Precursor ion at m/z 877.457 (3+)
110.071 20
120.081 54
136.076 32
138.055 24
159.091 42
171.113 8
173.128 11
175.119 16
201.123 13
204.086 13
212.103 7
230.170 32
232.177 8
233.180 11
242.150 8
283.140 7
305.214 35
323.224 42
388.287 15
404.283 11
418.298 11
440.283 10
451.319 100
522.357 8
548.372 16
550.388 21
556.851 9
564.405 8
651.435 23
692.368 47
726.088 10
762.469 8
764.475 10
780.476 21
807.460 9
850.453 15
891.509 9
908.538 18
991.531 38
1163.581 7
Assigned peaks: 451.319: y1 +K(tmtpro) | 550.388: y2 +V | 651.435: y3 +T | 780.476: y4 +E | 908.538: y5 +Q | 692.368: b3 +(tmtpro)-SWN | 991.531: b5 +WL | 1163.581: b7 +N(deam)G | 762.469: y4-18 | 891.509: y5-17 | 173.128: TV-28 internal | 201.123: TV internal | 242.150: IQ internal | 159.091: Imm-W | 305.214: intact tag
Interpretation: (tmtpro)-SWNWLN(deam)GEDTTIQETVK(tmtpro), 95%
Theoretical neutral mass: 2629.3521 Da
Share of listed intensity explained: 50%
Cleavages seen: 8 of 16
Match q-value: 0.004
Protein: Growth arrest-specific protein 6 (GAS6, Q14393)
Position in protein: 447-463
Species: Homo sapiens
Observed mass: 2629.349 Da
Order taken from the database: S1-N3, W4-L5, N6-G7, E8-I12

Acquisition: Organism of origin: Homo sapiens. Proteins were proteolysed with trypsin. The instrument was Orbitrap Exploris 480, and the fragmentation method was HCD.